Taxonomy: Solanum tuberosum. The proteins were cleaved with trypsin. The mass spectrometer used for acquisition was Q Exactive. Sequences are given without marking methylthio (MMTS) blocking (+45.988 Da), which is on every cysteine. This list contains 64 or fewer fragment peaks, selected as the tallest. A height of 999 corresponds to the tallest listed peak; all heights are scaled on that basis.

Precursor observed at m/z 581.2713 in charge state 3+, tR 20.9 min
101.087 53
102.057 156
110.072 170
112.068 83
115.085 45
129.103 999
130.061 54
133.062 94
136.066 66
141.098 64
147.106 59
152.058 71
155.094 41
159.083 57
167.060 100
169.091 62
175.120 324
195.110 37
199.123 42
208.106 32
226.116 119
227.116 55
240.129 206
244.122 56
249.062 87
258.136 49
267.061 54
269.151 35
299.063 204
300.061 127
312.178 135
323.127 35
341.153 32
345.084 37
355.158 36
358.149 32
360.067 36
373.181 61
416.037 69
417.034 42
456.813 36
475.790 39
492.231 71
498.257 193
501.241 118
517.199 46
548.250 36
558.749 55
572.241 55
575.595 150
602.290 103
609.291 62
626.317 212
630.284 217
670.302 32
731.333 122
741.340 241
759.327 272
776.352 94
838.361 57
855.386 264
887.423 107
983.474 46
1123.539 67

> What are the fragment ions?
- 175.12: y1
- 312.18: y2
- 498.26: y3
- 626.32: y4
- 741.34: y5
- 855.39: y6
- 983.47: y7
- 373.18: b3
- 501.24: b4
- 630.28: b5
- 759.33: b6
- 887.42: b7
- 558.75: b9^2
- 609.29: y4-NH3
- 838.36: y6-NH3
- 548.25: y8-NH3^2
- 227.12: b2-NH3
- 492.23: b8-H2O^2
- 602.29: a5
- 731.33: a6
- 575.60: parent-NH3^3
- 110.07: Imm-H

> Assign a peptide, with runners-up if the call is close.
1. SREQEEKNDQWHR - confident

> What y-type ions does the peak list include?
y1, y2, y3, y4, y5, y6 and y7.

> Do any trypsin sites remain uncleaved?
The enzyme failed to cut after R2 and K7, giving a count of 2.